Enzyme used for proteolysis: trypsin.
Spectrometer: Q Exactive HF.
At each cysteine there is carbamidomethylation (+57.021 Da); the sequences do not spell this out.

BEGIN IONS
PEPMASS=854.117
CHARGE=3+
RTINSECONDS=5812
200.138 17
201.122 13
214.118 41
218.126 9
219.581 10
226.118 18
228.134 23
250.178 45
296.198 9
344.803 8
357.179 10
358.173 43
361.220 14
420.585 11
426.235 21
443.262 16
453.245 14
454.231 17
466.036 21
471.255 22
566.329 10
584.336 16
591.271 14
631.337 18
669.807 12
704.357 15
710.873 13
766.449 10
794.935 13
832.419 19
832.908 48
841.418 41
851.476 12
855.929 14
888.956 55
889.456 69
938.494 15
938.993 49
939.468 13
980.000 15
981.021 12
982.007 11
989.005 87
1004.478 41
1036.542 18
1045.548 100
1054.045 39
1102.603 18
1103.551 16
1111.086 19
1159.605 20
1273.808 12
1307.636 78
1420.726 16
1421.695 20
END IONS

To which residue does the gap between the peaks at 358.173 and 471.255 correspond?
Measured gap 113.082 versus residue mass 113.084: a match to leucine or isoleucine (L/I).

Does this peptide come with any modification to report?
None.

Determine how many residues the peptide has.
23 amino acid residues.

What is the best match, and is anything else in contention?
GSVNILTVLNELGFVYHIDDVSR (confidence 99%)

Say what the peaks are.
y3 361.220 | y5 591.271 | y6 704.357 | y7 841.418 | y8 1004.478 | y9 1103.551 | y11 1307.636 | y12 1420.726 | y12++ 710.873 | y14++ 832.419 | y15++ 888.956 | y16++ 938.494 | y17++ 989.005 | y18++ 1045.548 | b4 358.173 | b5 471.255 | b6 584.336 | y17-H2O++ 980.000 | y18-H2O++ 1036.542 | b3-H2O 226.118 | b5-H2O 453.245 | b5-NH3 454.231 | b6-H2O 566.329 | b8-H2O 766.449 | a5 443.262 | internal NI-CO 200.138 | internal TV 201.122 | internal VN 214.118 | internal NI 228.134 | internal LNE 357.179 | y15++ isotope 889.456

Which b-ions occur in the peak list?
b4, b5 and b6.

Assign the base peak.
The ion y18++ gives the peak at m/z 1045.548; it corresponds to the last 18 residues (LTVLNELGFVYHIDDVSR), charge 2+.

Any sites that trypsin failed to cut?
No, none.